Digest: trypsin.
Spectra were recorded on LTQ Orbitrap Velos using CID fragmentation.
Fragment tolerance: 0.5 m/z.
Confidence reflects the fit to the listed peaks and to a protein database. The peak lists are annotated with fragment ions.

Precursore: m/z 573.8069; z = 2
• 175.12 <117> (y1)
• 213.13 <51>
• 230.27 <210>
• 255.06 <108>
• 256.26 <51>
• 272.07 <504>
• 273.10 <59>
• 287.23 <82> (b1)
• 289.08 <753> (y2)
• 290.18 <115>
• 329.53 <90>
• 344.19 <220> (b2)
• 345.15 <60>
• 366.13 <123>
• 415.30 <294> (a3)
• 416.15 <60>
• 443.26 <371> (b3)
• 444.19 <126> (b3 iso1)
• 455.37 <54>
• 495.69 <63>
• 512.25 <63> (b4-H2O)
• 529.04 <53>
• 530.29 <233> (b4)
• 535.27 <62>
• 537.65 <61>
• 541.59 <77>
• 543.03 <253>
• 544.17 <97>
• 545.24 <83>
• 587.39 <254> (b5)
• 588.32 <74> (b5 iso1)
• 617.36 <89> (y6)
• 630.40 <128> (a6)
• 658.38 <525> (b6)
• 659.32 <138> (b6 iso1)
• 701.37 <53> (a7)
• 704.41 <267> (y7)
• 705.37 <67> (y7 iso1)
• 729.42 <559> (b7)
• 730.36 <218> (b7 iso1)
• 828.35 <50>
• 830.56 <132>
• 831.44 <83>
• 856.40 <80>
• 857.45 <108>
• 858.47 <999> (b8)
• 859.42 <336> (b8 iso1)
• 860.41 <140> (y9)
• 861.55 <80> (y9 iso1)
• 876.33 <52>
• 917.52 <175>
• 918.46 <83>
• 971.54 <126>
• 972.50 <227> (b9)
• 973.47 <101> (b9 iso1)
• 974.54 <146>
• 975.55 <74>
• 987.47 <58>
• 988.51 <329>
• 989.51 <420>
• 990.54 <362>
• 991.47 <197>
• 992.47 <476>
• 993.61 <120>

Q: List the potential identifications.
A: (+229.16)-GGVSGAAENR
Confidence: secure, 99%

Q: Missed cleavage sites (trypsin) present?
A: No missed sites.